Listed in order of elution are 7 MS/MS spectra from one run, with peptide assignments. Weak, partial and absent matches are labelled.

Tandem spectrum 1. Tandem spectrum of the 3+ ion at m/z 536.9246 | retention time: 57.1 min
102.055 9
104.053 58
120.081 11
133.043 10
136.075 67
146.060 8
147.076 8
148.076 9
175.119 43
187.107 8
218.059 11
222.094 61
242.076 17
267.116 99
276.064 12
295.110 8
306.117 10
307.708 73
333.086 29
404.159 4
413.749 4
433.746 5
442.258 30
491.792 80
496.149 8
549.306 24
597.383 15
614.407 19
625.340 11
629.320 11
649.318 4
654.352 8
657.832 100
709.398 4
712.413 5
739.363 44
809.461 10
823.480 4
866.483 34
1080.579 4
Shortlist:
- MYGC[+57.0215]DVGPDGRLLR (almost certain, 99%)
Elemental formula: C67H109N21O21S2
Mass error: -1.8 ppm
Taxon: Homo sapiens
Annotation: immonium M (104.053), immonium C(cam) (133.043), immonium Y (136.075), y1 (175.119), int GC[+57.0215] (218.059), a2 (267.116), int C[+57.0215]D (276.064), b2 (295.110), y5²⁺ (307.708), int GC[+57.0215]D (333.086), y7²⁺ (413.749), y8-NH3²⁺ (433.746), y8²⁺ (442.258), y9²⁺ (491.792), int YGC[+57.0215]D (496.149), y10²⁺ (549.306), y5-NH3 (597.383), y5 (614.407), y11²⁺ (629.320), y12-NH3²⁺ (649.318), y12²⁺ (657.832), y6-NH3 (712.413), y13²⁺ (739.363), y7-NH3 (809.461), y8-NH3 (866.483), y10-NH3 (1080.579)

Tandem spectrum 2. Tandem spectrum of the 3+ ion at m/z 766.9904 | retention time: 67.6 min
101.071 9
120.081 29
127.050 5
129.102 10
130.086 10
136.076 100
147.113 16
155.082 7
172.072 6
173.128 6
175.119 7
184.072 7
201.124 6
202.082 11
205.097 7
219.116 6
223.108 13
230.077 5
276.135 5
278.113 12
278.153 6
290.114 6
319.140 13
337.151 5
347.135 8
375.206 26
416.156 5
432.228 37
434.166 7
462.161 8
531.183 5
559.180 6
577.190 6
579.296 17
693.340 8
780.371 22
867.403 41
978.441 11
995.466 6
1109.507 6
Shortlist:
- GGSYNDFGNYNNQSSNFGPMK via the M+1 peak (highly likely, 90%)
Elemental formula: C98H136N28O35S
Annotation: immonium Q (101.071), immonium F (120.081), y1-H2O (129.102), y1-NH3 (130.086), immonium Y (136.076), y1 (147.113), int GP (155.082), int GN (172.072), b3-H2O (184.072), b3 (202.082), int FG (205.097), int ND (230.077), int YN (278.113), y2 (278.153), int FGN (319.140), b4-H2O (347.135), y3 (375.206), y4 (432.228), int NDFG (434.166), b5-NH3 (462.161), b6-NH3 (577.190), y5 (579.296), y6 (693.340), y7 (780.371), y8 (867.403), y9-NH3 (978.441), y9 (995.466), y10 (1109.507)

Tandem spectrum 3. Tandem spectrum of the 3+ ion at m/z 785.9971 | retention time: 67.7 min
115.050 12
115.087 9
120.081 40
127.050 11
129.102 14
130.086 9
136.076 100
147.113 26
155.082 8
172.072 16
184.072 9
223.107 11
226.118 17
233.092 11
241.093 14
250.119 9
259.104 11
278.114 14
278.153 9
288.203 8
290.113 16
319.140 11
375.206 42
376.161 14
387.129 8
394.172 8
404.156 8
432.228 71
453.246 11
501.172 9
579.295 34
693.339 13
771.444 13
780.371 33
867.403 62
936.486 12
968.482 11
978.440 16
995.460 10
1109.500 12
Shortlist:
- GGGSYNDFGNYNNQSSNFGPMK via the M+1 peak (highly likely, 90%)
Elemental formula: C100H139N29O36S
Annotation: b2 (115.050), immonium F (120.081), y1-H2O (129.102), y1-NH3 (130.086), immonium Y (136.076), y1 (147.113), int GP (155.082), b3 (172.072), b4-H2O (241.093), int YN-CO (250.119), b4 (259.104), int YN (278.114), y2 (278.153), int FGN (319.140), y3 (375.206), b5-H2O (404.156), y4 (432.228), y5 (579.295), y6 (693.339), y7 (780.371), y8 (867.403), y9-NH3 (978.440), y9 (995.460), y10 (1109.500)

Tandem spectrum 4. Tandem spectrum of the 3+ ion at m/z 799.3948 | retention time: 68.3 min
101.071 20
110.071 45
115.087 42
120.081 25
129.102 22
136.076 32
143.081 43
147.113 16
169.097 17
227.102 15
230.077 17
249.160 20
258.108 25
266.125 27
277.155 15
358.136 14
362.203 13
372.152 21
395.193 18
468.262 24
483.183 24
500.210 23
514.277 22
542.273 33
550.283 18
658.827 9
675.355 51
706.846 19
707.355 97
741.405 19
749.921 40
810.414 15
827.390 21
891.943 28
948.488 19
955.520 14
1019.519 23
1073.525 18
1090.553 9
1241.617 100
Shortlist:
- AADNQIYIAGHPAFVNYSTSQK via the M+1 peak (highly likely, 90%)
Elemental formula: C107H159N29O34
Taxon: Homo sapiens
Annotation: immonium Q (101.071), immonium H (110.071), a2 (115.087), immonium F (120.081), y1-H2O (129.102), immonium Y (136.076), b2 (143.081), y1 (147.113), int PA (169.097), int DN (230.077), int IY-CO (249.160), b3 (258.108), int AGH (266.125), int IY (277.155), int DNQ (358.136), y3 (362.203), b4 (372.152), b5-NH3 (483.183), b5 (500.210), y5 (550.283), y15²⁺ (810.414), y7 (827.390), y16²⁺ (891.943), y17²⁺ (948.488), y9 (1073.525), y11 (1241.617)

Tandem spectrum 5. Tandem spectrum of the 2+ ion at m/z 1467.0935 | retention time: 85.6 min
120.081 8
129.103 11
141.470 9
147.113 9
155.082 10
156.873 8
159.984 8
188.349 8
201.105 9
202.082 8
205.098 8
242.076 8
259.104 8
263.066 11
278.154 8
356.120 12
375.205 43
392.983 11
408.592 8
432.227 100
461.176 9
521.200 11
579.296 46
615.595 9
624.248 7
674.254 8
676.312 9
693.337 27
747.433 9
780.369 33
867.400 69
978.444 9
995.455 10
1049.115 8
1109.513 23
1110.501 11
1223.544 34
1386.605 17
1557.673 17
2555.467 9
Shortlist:
- DGSNFGGGGSYNDFGNYNNQSSNFGPMK via the M+1 peak (about even, 60%)
- DGSNFGGGGSYN[+0.9840]DFGNYNNQSSNFGPMK (less likely, 30%)
Annotation for the leading candidate: immonium F (120.081), y1-H2O (129.103), y1 (147.113), int GP (155.082), int SN (202.082), int FG (205.098), b3-H2O (242.076), int GSN (259.104), y2 (278.154), b4-H2O (356.120), y3 (375.205), y4 (432.227), b5 (521.200), y5 (579.296), b8-H2O (674.254), y6-NH3 (676.312), y6 (693.337), y7 (780.369), y8 (867.400), y9 (995.455), y11 (1223.544), y12 (1386.605), y14 (1557.673)

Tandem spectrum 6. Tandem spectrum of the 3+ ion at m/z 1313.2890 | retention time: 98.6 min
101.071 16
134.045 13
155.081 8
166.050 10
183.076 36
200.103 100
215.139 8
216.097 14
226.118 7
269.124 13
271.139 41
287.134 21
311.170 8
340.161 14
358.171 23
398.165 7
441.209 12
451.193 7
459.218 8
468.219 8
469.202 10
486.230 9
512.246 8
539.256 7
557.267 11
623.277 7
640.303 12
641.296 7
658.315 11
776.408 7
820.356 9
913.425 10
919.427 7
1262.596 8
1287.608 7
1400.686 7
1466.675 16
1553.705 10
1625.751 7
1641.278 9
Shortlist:
- AQASQATPVNLTNHSYFNLAGQASPNINDHEVTIEAD (highly likely, 90%)
Elemental formula: C168H257N49O61
Mass error: -1.6 ppm
Taxon: Homo sapiens
Annotation: immonium Q (101.071), y1 (134.045), b2-NH3 (183.076), b2 (200.103), int LT (215.139), int SQ (216.097), int QAS-H2O (269.124), b3 (271.139), int QAS (287.134), int PVN (311.170), b4-H2O (340.161), b4 (358.171), b5-H2O (468.219), b5-NH3 (469.202), b5 (486.230), b6-H2O (539.256), b6 (557.267), b7-H2O (640.303), b7 (658.315), y8 (913.425), y13 (1466.675), y14 (1553.705)

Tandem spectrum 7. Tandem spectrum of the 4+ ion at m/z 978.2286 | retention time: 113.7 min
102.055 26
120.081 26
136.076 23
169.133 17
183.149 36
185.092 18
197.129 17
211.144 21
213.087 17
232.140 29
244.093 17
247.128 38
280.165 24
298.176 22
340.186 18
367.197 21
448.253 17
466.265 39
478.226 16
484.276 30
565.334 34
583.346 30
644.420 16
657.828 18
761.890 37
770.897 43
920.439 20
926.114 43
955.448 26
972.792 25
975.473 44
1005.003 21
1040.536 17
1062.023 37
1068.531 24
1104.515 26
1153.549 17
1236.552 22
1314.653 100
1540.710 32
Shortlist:
- VPSLSVPWLQDRIEDSGENLETEPLESQDRELLD via the M+1 peak (more likely than not, 75%)
- VPSLSVPWLQDRIEDSGEN[+0.9840]LETEPLESQDRELLD (less likely, 10%)
- none of these (less likely, 15%)
Taxon: Homo sapiens
Annotation for the leading candidate: immonium E (102.055), a2 (169.133), int PL-CO (183.149), int PS (185.092), b2 (197.129), int PL (211.144), int QD (244.093), y2 (247.128), int PSL-H2O (280.165), int PSL (298.176), int EPL (340.186), b5-H2O (466.265), b5 (484.276), b6-H2O (565.334), b6 (583.346), y11²⁺ (657.828), y8 (975.473), b18²⁺ (1005.003), b19²⁺ (1062.023), y9 (1104.515), y11 (1314.653)

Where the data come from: Sample origin: Homo sapiens. Sample details: material: T lymphocyte nuclei; extract: TiO2 phosphopeptide enrichment; silac mix: resting vs IL-2 stimulated 5 min. Fragmentation: HCD.